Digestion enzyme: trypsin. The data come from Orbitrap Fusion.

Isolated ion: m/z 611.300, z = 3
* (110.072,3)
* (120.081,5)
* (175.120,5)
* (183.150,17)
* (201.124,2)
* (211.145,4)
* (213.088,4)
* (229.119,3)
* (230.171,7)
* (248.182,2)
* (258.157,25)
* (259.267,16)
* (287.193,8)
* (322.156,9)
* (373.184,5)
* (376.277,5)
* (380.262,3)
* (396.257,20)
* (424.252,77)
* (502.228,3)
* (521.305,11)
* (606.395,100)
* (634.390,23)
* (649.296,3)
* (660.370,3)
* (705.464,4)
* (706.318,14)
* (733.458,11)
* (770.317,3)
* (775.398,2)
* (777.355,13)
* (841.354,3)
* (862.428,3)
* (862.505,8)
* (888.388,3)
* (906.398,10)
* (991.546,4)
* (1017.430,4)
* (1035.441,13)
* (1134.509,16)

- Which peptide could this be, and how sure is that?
  [+229.1629]-GHPIVEEAGFEN[+0.9840]M[+15.9949]R - 0.95

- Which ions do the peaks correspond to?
  a4 = 606.40 | b2 = 424.25 | y2-CH4SO = 258.16 | b4 = 634.39 | a2 = 396.26 | internal PI-CO = 183.15 | y10-CH4SO = 1134.51 | y6-CH4SO = 706.32 | y7-CH4SO = 777.36 | y9-CH4SO = 1035.44 | b5 = 733.46 | b3 = 521.31 | y8-CH4SO = 906.40 | y2 = 322.16 | b6 = 862.51 | b1 = 287.19 | intact tag = 230.17 | y1 = 175.12 | F immonium = 120.08 | y3-CH4SO = 373.18 | a5 = 705.46 | b7 = 991.55 | internal PI = 211.15 | y6 = 770.32 | y5-CH4SO = 649.30 | internal VE = 229.12 | H immonium = 110.07 | y7 = 841.35 | y4-CH4SO = 502.23 | internal VE-CO = 201.12

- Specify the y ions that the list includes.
  y1, y2, y6 and y7.